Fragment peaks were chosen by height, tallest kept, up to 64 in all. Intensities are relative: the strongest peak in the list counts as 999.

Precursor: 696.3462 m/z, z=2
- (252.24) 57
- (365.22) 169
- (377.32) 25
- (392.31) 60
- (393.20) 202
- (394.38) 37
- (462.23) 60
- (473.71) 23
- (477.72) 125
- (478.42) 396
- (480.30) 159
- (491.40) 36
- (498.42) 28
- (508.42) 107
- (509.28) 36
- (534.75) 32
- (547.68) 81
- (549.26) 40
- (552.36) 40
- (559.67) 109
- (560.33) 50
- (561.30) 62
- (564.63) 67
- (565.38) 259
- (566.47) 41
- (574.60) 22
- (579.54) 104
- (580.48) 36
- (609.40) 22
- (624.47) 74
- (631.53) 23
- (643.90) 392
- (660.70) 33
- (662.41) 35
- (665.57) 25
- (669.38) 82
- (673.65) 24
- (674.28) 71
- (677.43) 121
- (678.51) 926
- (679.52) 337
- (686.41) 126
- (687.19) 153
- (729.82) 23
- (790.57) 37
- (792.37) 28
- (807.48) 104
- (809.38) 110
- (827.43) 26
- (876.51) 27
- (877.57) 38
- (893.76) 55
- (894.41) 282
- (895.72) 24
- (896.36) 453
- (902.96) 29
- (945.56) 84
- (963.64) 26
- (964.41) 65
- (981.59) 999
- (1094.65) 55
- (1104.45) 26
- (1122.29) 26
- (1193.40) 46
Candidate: EPAISSQNSPEAR(+6.02)
ID confidence: confident
PTMs: a heavy SILAC label on R13; Formula: C50[13C]6H92N18O23; Theoretical neutral mass: 1390.6784 Da; Error: -0.4 ppm; Bonds covered: 7 of 12; Residues whose order the peaks leave open: E1-A3, Q7-N8, P10-E11, A12-R13
Matched peaks:
ion	m/z
y2	252.24
b4-H2O	393.20
b4-H2O+i	394.38
y4	478.42
b5-H2O	480.30
y9²⁺	491.40
b5	498.42
y5	565.38
y5+i	566.47
y6-NH3	662.41
precursor-H2O²⁺	687.19
y7	807.48
b8-H2O	809.38
b8	827.43
y8-H2O	876.51
y8-NH3	877.57
y8	894.41
b9-H2O	896.36
y9-H2O	963.64
y9	981.59
y10	1094.65

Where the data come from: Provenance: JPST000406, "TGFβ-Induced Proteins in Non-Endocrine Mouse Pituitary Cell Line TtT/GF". In terms of species, the sample is from Mus musculus. The proteins had been digested by trypsin. Acquired on LTQ Orbitrap. Fragment masses are of low resolution, good to about 0.5 m/z.